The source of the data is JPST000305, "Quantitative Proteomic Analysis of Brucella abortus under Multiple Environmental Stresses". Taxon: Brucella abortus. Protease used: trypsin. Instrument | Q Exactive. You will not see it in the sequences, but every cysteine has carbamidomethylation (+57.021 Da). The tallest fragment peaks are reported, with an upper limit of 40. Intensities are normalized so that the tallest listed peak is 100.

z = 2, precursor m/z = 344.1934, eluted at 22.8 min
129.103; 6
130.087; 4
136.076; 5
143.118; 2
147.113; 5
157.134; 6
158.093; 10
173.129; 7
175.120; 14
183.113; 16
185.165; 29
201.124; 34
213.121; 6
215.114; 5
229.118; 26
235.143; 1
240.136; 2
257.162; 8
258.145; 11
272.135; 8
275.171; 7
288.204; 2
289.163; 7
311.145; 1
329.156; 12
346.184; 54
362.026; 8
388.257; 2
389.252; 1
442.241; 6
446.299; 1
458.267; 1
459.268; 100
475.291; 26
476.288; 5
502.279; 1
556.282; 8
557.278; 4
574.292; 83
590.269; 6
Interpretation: IDLGGGR (confidence 99%)
Formula: C28H50N10O10
Precursor error: +1.6 ppm
Bond coverage: 5 of 6
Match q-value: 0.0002
Protein match: Outer membrane lipoprotein carrier protein LolA (BruAb1_1978, Q57AQ2)
Organism: Brucella abortus
Residues whose order the peaks leave open: none
Fragment annotation:
158.093  y1-NH3
175.120  y1
201.124  a2
215.114  y2-NH3
229.118  b2
272.135  y3-NH3
289.163  y3
329.156  y4-NH3
346.184  y4
442.241  y5-NH3
459.268  y5
556.282  y6-H2O
574.292  y6